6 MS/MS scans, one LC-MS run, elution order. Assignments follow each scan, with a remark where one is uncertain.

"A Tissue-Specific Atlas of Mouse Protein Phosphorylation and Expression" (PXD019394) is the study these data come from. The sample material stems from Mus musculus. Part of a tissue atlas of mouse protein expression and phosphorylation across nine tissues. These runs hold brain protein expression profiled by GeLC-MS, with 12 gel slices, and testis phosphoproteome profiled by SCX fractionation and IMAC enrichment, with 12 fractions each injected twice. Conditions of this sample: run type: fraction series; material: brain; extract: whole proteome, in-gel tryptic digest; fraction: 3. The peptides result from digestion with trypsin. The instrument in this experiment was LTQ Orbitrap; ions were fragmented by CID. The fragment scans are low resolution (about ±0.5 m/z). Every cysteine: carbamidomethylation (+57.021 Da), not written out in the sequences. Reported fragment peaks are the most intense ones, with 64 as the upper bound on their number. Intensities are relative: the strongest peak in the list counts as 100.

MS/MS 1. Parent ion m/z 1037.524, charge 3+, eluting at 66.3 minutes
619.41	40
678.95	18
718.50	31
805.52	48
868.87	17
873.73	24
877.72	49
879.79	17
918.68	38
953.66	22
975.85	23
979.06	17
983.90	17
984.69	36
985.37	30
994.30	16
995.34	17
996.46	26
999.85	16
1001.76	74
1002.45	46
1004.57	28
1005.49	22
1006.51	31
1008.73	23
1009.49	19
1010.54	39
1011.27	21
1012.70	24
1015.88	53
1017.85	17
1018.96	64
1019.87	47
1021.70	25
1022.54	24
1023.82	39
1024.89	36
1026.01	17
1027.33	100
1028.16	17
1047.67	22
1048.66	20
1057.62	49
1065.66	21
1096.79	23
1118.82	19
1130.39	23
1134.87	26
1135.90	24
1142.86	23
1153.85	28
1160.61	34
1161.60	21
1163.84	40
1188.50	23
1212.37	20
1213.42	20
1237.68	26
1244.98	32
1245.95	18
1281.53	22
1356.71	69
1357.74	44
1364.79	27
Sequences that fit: {"VKLEDENDNPPIFNQPVIELSVSENNR via the M+1 peak": 0.60, "VKLEDENDNPPIFN(deam)QPVIELSVSENNR": 0.20, "VKLEDENDNPPIFNQ(deam)PVIELSVSENNR": 0.10}
The extra dalton could be deamidation or an isotope peak.
Fragment assignments for the leading candidate:
619.41	40	y(5)
678.95	18	y(12)^2+
718.50	31	y(6)
805.52	48	y(7)
868.87	17	unknown
873.73	24	y(15)^2+
877.72	49	b(15)^2+
879.79	17	unknown
918.68	38	y(8)
953.66	22	unknown
975.85	23	b(17)^2+
979.06	17	unknown
983.90	17	unknown
984.69	36	unknown
985.37	30	unknown
994.30	16	unknown
995.34	17	unknown
996.46	26	unknown
999.85	16	unknown
1001.76	74	unknown
1002.45	46	unknown
1004.57	28	unknown
1005.49	22	unknown
1006.51	31	unknown
1008.73	23	unknown
1009.49	19	unknown
1010.54	39	unknown
1011.27	21	unknown
1012.70	24	unknown
1015.88	53	unknown
1017.85	17	unknown
1018.96	64	unknown
1019.87	47	unknown
1021.70	25	unknown
1022.54	24	unknown
1023.82	39	unknown
1024.89	36	unknown
1026.01	17	unknown
1027.33	100	y(18)^2+
1028.16	17	unknown
1047.67	22	y(9)
1048.66	20	unknown
1057.62	49	b(9)
1065.66	21	unknown
1096.79	23	b(19)^2+
1118.82	19	unknown
1130.39	23	unknown
1134.87	26	unknown
1135.90	24	unknown
1142.86	23	unknown
1153.85	28	unknown
1160.61	34	y(10)
1161.60	21	y(10) isotope
1163.84	40	unknown
1188.50	23	unknown
1212.37	20	unknown
1213.42	20	unknown
1237.68	26	unknown
1244.98	32	unknown
1245.95	18	unknown
1281.53	22	unknown
1356.71	69	y(12)
1357.74	44	y(12) isotope
1364.79	27	b(12)

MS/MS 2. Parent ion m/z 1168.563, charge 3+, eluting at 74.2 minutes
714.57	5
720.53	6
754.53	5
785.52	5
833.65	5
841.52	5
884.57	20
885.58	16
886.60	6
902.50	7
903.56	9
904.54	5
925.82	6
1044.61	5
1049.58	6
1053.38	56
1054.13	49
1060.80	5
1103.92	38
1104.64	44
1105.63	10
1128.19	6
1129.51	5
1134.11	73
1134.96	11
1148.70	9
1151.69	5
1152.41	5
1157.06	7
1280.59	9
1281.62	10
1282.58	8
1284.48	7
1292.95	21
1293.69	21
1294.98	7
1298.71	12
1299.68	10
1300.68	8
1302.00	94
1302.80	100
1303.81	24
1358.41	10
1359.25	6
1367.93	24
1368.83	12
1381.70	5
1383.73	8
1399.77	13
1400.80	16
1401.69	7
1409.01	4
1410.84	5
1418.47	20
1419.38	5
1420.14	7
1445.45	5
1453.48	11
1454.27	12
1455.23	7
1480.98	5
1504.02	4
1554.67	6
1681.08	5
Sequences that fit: {"VTEAVVATMPEGLTPDLVQEACE(me)SELNEATGTK": 0.15, "VTEAVVATMPEGLTPDLVQE(me)ACESELNEATGTK": 0.10, "VTEAVVATMPEGLTPD(me)LVQEACESELNEATGTK": 0.10}
Localization is not certain.
Fragment assignments for the leading candidate:
714.57	5	unknown
720.53	6	y(7)
754.53	5	unknown
785.52	5	unknown
833.65	5	unknown
841.52	5	unknown
884.57	20	b(9)-18
885.58	16	unknown
886.60	6	unknown
902.50	7	b(9)
903.56	9	b(18)-18^2+
904.54	5	unknown
925.82	6	unknown
1044.61	5	unknown
1049.58	6	y(10)
1053.38	56	y(19)^2+
1054.13	49	unknown
1060.80	5	unknown
1103.92	38	y(20)^2+
1104.64	44	unknown
1105.63	10	unknown
1128.19	6	unknown
1129.51	5	unknown
1134.11	73	unknown
1134.96	11	unknown
1148.70	9	unknown
1151.69	5	unknown
1152.41	5	unknown
1157.06	7	unknown
1280.59	9	b(13)-18
1281.62	10	unknown
1282.58	8	unknown
1284.48	7	unknown
1292.95	21	unknown
1293.69	21	unknown
1294.98	7	unknown
1298.71	12	b(13)
1299.68	10	b(13) isotope
1300.68	8	unknown
1302.00	94	y(24)^2+
1302.80	100	unknown
1303.81	24	unknown
1358.41	10	y(25)-18^2+
1359.25	6	unknown
1367.93	24	unknown
1368.83	12	unknown
1381.70	5	b(14)-18
1383.73	8	b(26)-18^2+
1399.77	13	b(14)
1400.80	16	unknown
1401.69	7	unknown
1409.01	4	unknown
1410.84	5	unknown
1418.47	20	unknown
1419.38	5	unknown
1420.14	7	unknown
1445.45	5	unknown
1453.48	11	y(27)^2+
1454.27	12	unknown
1455.23	7	unknown
1480.98	5	unknown
1504.02	4	unknown
1554.67	6	unknown
1681.08	5	unknown

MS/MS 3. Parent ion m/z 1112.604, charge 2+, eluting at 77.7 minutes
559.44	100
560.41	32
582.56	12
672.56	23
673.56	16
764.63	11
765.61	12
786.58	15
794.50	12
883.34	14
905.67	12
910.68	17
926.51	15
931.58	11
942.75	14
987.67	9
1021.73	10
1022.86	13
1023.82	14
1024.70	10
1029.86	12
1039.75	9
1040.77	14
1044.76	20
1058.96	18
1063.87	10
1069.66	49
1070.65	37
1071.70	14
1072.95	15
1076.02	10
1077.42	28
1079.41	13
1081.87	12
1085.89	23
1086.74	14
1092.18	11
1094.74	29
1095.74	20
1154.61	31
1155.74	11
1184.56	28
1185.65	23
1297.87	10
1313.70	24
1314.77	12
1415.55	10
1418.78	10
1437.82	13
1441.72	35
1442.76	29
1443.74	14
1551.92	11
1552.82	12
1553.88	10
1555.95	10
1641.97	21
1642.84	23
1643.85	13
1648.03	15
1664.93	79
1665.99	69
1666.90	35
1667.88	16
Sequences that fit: {"NLIQISIQEDPWNLPSSIR via the M+1 peak": 0.80, "NLIQISIQEDPWN(deam)LPSSIR": 0.05}
The extra dalton could be deamidation or an isotope peak.
Fragment assignments for the leading candidate:
559.44	100	y(5)
560.41	32	y(5) isotope
582.56	12	b(5)
672.56	23	y(6)
673.56	16	unknown
764.63	11	b(7)-18
765.61	12	b(7)-17
786.58	15	y(7)
794.50	12	unknown
883.34	14	unknown
905.67	12	unknown
910.68	17	b(8)
926.51	15	unknown
931.58	11	unknown
942.75	14	unknown
987.67	9	unknown
1021.73	10	b(9)-18
1022.86	13	unknown
1023.82	14	unknown
1024.70	10	unknown
1029.86	12	unknown
1039.75	9	b(9)
1040.77	14	unknown
1044.76	20	unknown
1058.96	18	unknown
1063.87	10	unknown
1069.66	49	y(9)
1070.65	37	y(9) isotope
1071.70	14	unknown
1072.95	15	unknown
1076.02	10	unknown
1077.42	28	unknown
1079.41	13	unknown
1081.87	12	unknown
1085.89	23	unknown
1086.74	14	unknown
1092.18	11	unknown
1094.74	29	unknown
1095.74	20	unknown
1154.61	31	b(10)
1155.74	11	b(10) isotope
1184.56	28	y(10)
1185.65	23	y(10) isotope
1297.87	10	unknown
1313.70	24	y(11)
1314.77	12	y(11) isotope
1415.55	10	unknown
1418.78	10	unknown
1437.82	13	b(12)
1441.72	35	y(12)
1442.76	29	y(12) isotope
1443.74	14	unknown
1551.92	11	b(13)
1552.82	12	b(13) isotope
1553.88	10	unknown
1555.95	10	unknown
1641.97	21	y(14)
1642.84	23	y(14) isotope
1643.85	13	unknown
1648.03	15	unknown
1664.93	79	b(14)
1665.99	69	b(14) isotope
1666.90	35	unknown
1667.88	16	unknown

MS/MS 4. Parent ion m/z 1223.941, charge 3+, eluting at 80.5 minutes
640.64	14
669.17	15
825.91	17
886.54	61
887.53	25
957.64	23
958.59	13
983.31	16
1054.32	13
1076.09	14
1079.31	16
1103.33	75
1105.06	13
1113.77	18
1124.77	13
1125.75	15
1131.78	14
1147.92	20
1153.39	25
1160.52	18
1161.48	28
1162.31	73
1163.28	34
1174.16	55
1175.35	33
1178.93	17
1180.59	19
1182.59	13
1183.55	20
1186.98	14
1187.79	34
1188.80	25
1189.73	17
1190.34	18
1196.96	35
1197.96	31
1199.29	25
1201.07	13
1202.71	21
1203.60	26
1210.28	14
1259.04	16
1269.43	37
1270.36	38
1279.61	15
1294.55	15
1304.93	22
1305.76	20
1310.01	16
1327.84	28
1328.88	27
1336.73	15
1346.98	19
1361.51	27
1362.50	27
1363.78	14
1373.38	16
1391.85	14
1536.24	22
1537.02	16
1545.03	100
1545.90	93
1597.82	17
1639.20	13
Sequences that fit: {"FFVSVPGNVLATLN(deam)GSVLDSPSEGPGPAAPAADAEGQK via the M+2 peak": 0.75}
Fragment assignments:
640.64	14	unknown
669.17	15	unknown
825.91	17	unknown
886.54	61	y(9)
887.53	25	y(9) isotope
957.64	23	y(10) or b(19)-18^2+
958.59	13	unknown
983.31	16	y(21)^2+
1054.32	13	unknown
1076.09	14	y(23)^2+
1079.31	16	unknown
1103.33	75	unknown
1105.06	13	unknown
1113.77	18	unknown
1124.77	13	unknown
1125.75	15	y(12)
1131.78	14	b(11)
1147.92	20	unknown
1153.39	25	unknown
1160.52	18	unknown
1161.48	28	unknown
1162.31	73	y(25)^2+
1163.28	34	unknown
1174.16	55	unknown
1175.35	33	unknown
1178.93	17	unknown
1180.59	19	unknown
1182.59	13	y(13)
1183.55	20	unknown
1186.98	14	unknown
1187.79	34	unknown
1188.80	25	unknown
1189.73	17	unknown
1190.34	18	unknown
1196.96	35	unknown
1197.96	31	unknown
1199.29	25	unknown
1201.07	13	unknown
1202.71	21	unknown
1203.60	26	unknown
1210.28	14	unknown
1259.04	16	unknown
1269.43	37	y(27)^2+
1270.36	38	unknown
1279.61	15	y(14)
1294.55	15	unknown
1304.93	22	y(28)^2+
1305.76	20	unknown
1310.01	16	unknown
1327.84	28	unknown
1328.88	27	unknown
1336.73	15	y(15)
1346.98	19	unknown
1361.51	27	y(29)^2+
1362.50	27	unknown
1363.78	14	unknown
1373.38	16	unknown
1391.85	14	b(29)^2+
1536.24	22	unknown
1537.02	16	unknown
1545.03	100	y(33)^2+
1545.90	93	unknown
1597.82	17	unknown
1639.20	13	unknown

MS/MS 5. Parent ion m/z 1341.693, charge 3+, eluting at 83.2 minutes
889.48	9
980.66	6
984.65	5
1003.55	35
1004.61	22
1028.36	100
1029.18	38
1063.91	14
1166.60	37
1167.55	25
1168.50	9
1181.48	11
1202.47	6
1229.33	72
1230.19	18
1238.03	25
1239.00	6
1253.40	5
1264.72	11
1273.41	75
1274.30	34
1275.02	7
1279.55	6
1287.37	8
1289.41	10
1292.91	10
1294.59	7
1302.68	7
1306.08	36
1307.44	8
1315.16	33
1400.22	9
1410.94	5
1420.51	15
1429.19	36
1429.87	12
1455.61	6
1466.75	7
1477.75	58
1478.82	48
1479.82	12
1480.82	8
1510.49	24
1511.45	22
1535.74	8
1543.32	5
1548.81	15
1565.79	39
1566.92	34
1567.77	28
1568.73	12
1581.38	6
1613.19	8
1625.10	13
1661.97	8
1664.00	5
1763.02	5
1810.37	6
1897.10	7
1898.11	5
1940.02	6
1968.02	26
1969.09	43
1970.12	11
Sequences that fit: {"AAIEDYLLPTHLEVPSFAPPAQ(deam)LAPTIYPSEEGVTER": 0.50, "AAIEDYLLPTHLEVPSFAPPAQLAPTIYPSEEGVTER via the M+1 peak": 0.40}
The extra dalton could be deamidation or an isotope peak.
Fragment assignments for the leading candidate:
889.48	9	b(8)
980.66	6	unknown
984.65	5	b(18)^2+
1003.55	35	y(9)
1004.61	22	y(9) isotope
1028.36	100	y(19)^2+
1029.18	38	unknown
1063.91	14	y(20)^2+
1166.60	37	y(10)
1167.55	25	y(10) isotope
1168.50	9	unknown
1181.48	11	y(22)^2+ or b(22)^2+
1202.47	6	unknown
1229.33	72	b(23)-18^2+ or y(23)^2+
1230.19	18	unknown
1238.03	25	b(23)^2+
1239.00	6	unknown
1253.40	5	unknown
1264.72	11	b(24)-18^2+
1273.41	75	b(24)^2+
1274.30	34	unknown
1275.02	7	unknown
1279.55	6	unknown
1287.37	8	unknown
1289.41	10	unknown
1292.91	10	unknown
1294.59	7	y(35)^3+
1302.68	7	unknown
1306.08	36	unknown
1307.44	8	unknown
1315.16	33	unknown
1400.22	9	y(26)^2+
1410.94	5	unknown
1420.51	15	b(27)-18^2+
1429.19	36	b(27)^2+
1429.87	12	unknown
1455.61	6	unknown
1466.75	7	b(13)
1477.75	58	y(13)
1478.82	48	y(13) isotope
1479.82	12	unknown
1480.82	8	unknown
1510.49	24	unknown
1511.45	22	unknown
1535.74	8	unknown
1543.32	5	unknown
1548.81	15	y(14)
1565.79	39	b(14)
1566.92	34	b(14) isotope
1567.77	28	unknown
1568.73	12	unknown
1581.38	6	unknown
1613.19	8	unknown
1625.10	13	unknown
1661.97	8	y(15)
1664.00	5	unknown
1763.02	5	unknown
1810.37	6	unknown
1897.10	7	b(17)
1898.11	5	b(17) isotope
1940.02	6	unknown
1968.02	26	b(18)
1969.09	43	unknown
1970.12	11	unknown

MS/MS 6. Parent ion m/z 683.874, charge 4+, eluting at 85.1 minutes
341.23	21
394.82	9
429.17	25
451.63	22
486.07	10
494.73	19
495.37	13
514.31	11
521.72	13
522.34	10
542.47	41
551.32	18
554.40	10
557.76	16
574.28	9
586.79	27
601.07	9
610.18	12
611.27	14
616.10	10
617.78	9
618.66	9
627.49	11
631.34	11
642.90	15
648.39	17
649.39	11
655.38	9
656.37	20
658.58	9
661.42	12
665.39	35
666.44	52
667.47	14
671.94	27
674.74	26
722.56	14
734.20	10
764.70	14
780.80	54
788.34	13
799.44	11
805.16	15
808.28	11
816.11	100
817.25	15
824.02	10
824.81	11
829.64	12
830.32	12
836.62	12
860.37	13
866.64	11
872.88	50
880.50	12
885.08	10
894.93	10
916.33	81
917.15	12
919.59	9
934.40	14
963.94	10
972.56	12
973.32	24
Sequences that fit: {"RPFGCAVLSIADLLTGETKDDLVLK via the M+1 peak": 0.99}
Fragment assignments:
341.23	21	unknown
394.82	9	b(7)^2+
429.17	25	unknown
451.63	22	unknown
486.07	10	unknown
494.73	19	unknown
495.37	13	unknown
514.31	11	unknown
521.72	13	unknown
522.34	10	unknown
542.47	41	unknown
551.32	18	unknown
554.40	10	unknown
557.76	16	unknown
574.28	9	unknown
586.79	27	unknown
601.07	9	unknown
610.18	12	unknown
611.27	14	unknown
616.10	10	unknown
617.78	9	unknown
618.66	9	unknown
627.49	11	unknown
631.34	11	unknown
642.90	15	unknown
648.39	17	unknown
649.39	11	unknown
655.38	9	unknown
656.37	20	unknown
658.58	9	unknown
661.42	12	unknown
665.39	35	unknown
666.44	52	y(12)^2+
667.47	14	unknown
671.94	27	unknown
674.74	26	unknown
722.56	14	unknown
734.20	10	unknown
764.70	14	unknown
780.80	54	y(14)^2+
788.34	13	b(7)
799.44	11	unknown
805.16	15	unknown
808.28	11	b(15)^2+
816.11	100	y(15)^2+
817.25	15	unknown
824.02	10	unknown
824.81	11	unknown
829.64	12	unknown
830.32	12	y(7)
836.62	12	b(16)^2+
860.37	13	unknown
866.64	11	unknown
872.88	50	y(16)^2+
880.50	12	unknown
885.08	10	unknown
894.93	10	unknown
916.33	81	y(17)^2+
917.15	12	unknown
919.59	9	unknown
934.40	14	unknown
963.94	10	unknown
972.56	12	y(18)^2+
973.32	24	unknown